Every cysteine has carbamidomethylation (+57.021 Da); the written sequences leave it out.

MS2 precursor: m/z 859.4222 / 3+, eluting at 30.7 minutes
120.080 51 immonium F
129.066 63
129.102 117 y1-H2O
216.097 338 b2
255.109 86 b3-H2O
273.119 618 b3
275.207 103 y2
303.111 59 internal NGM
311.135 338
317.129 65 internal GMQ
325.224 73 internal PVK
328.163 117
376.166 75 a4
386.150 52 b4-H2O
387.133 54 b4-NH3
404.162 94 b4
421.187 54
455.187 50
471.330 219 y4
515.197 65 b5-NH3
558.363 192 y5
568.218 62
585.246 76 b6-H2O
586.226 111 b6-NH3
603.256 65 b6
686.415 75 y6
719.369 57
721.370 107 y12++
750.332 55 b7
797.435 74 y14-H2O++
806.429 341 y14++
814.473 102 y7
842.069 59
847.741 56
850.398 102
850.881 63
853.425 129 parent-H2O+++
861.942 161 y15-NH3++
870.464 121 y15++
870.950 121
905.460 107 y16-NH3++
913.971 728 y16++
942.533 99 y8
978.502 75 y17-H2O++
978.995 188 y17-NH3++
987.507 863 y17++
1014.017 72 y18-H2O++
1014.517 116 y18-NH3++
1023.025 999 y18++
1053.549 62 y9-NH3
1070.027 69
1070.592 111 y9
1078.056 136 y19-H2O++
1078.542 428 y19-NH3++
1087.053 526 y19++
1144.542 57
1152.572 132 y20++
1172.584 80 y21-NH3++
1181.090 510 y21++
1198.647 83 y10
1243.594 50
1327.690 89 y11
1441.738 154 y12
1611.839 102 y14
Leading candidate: TNGMQAFSQGLNEQQQQQSPVKK, 0.99
Theoretical neutral mass: 2575.2449 Da | Mass error: -0.0 ppm | Observed mass: 2575.245 Da

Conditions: Recorded for this sample: run type: standard. Fragmentation type: HCD. Source: synthetic peptides.